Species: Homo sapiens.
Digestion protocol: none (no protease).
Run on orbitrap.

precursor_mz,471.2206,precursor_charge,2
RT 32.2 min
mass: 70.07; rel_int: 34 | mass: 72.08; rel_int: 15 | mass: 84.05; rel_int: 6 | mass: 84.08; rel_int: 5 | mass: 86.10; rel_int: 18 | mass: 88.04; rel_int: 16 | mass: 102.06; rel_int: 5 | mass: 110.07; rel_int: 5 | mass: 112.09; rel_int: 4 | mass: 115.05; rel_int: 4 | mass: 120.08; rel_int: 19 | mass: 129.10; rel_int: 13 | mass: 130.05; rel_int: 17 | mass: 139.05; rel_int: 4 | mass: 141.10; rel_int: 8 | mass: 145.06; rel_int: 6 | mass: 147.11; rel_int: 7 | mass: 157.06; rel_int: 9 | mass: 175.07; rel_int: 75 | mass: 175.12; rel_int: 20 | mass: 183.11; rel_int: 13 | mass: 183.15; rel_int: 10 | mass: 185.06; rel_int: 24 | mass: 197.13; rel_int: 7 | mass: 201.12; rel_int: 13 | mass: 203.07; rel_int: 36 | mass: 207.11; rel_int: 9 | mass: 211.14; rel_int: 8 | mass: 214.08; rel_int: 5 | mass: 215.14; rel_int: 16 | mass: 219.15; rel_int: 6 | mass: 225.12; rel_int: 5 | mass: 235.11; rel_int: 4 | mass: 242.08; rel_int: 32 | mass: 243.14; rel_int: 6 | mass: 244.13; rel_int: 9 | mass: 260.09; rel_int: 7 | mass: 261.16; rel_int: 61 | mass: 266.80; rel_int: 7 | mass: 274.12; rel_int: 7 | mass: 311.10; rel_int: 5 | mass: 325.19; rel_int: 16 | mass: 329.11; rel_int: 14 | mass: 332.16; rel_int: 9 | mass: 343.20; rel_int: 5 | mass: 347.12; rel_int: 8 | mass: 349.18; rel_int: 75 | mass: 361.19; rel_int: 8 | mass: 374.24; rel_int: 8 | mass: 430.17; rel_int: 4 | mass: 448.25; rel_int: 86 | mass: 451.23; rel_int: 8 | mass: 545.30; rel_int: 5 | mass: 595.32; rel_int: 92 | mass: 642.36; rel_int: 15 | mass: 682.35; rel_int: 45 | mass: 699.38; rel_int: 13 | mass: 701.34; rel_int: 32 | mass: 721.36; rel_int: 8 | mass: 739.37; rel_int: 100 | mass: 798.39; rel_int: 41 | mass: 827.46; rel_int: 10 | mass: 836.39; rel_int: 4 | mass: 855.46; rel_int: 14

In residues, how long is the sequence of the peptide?
Peptide length = 9 residues.

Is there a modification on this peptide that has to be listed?
No, none.

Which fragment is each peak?
y1 (175.12), y3 (349.18), y4 (448.25), y5 (595.32), y6 (682.35), y7 (739.37), b2 (203.07), b3 (260.09), b4 (347.12), y3-17 (332.16), y7-18 (721.36), y7-18^2+ (361.19), b2-18 (185.06), b3-18 (242.08), b4-18 (329.11), a1 (88.04), a2 (175.07), internal SG (145.06), internal SF-28 (207.11), internal SF (235.11), immonium V (72.08), immonium R-17 (112.09), immonium F (120.08)

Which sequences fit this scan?
DSGSFVSSR, 99%